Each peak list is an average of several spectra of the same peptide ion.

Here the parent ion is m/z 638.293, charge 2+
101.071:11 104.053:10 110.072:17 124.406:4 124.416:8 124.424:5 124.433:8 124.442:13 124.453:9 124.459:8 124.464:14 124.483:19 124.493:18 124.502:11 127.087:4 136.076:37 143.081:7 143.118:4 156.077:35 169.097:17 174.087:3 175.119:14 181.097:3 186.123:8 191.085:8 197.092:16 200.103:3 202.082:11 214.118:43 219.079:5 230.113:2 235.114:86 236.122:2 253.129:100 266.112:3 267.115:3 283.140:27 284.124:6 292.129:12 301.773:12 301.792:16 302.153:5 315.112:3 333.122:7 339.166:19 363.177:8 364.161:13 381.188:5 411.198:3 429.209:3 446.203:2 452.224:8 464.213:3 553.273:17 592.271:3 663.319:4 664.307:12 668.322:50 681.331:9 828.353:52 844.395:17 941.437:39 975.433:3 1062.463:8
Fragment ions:
156.077,y1 +H
253.129,y2 +P
381.188,y3 +Q
452.224,y4 +A
553.273,y5 +T
681.331,y6 +Q
844.395,y7 +Y
975.433,y8 +M
1062.463,y9 +S
214.118,b2 +VN
363.177,y3-H2O
364.161,y3-NH3
663.319,y6-H2O
664.307,y6-NH3
197.092,b2-NH3
283.140,b3-H2O
284.124,b3-NH3
186.123,a2
174.087,int. NS-CO
191.085,int. SM-CO
200.103,int. AQ
202.082,int. NS
219.079,int. SM
230.113,int. QT
292.129,int. YQ
315.112,int. NSM-H2O
333.122,int. NSM
429.209,int. QTAQ
464.213,int. YQTA
101.071,Q immonium
104.053,M immonium
110.072,H immonium
136.076,Y immonium
Best candidate: VNSMYQTAQPH
ID confidence: 99%
Other contenders: none in contention
Mods: none | Bonds covered: 9 of 10 | Protein match: Soluble pyridine nucleotide transhydrogenase (sthA, P27306) | Protein positions: 295-305 | Protein's organism: Escherichia coli | Residues whose order the peaks leave open: V1-N2

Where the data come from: This sample is of Escherichia coli origin. For these spectra the fragmentation method was HCD.